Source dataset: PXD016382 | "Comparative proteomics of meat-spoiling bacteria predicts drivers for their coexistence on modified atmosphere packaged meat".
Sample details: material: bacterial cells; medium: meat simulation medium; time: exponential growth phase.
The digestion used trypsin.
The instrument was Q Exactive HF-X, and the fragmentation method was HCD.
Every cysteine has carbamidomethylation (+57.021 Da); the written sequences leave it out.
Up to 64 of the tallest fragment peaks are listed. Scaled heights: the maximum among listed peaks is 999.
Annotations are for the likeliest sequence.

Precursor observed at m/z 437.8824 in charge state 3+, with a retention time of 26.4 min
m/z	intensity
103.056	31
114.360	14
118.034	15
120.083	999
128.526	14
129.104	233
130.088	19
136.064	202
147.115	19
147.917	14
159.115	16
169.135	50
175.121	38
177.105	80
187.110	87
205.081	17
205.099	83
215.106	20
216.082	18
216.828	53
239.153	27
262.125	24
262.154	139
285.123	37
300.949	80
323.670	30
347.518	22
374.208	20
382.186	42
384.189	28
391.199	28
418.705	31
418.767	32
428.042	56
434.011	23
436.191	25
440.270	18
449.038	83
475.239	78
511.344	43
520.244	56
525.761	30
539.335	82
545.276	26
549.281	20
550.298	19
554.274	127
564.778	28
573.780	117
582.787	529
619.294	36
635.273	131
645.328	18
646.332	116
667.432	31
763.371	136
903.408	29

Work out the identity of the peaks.
175.121 = y1 | 262.154 = y2 | 391.199 = y3 | 520.244 = y4 | 635.273 = y5 | 763.371 = y6 | 382.186 = y6^2 | 475.239 = y8^2 | 525.761 = y9^2 | 554.274 = y10^2 | 582.787 = y11^2 | 205.099 = b2 | 262.125 = b3 | 549.281 = b6 | 545.276 = y10-H2O^2 | 573.780 = y11-H2O^2 | 177.105 = a2 | 159.115 = internal SV-CO | 187.110 = internal SV | 120.083 = imm F

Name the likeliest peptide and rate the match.
1. FGGTSVKDEESR | very high
Probably co-isolated: VRPSVKPICEK [z=3] - 147.115 = y1 | 436.191 = y3 | 440.270 = b4 | 539.335 = b5 | 646.332 = y5 | 667.432 = b6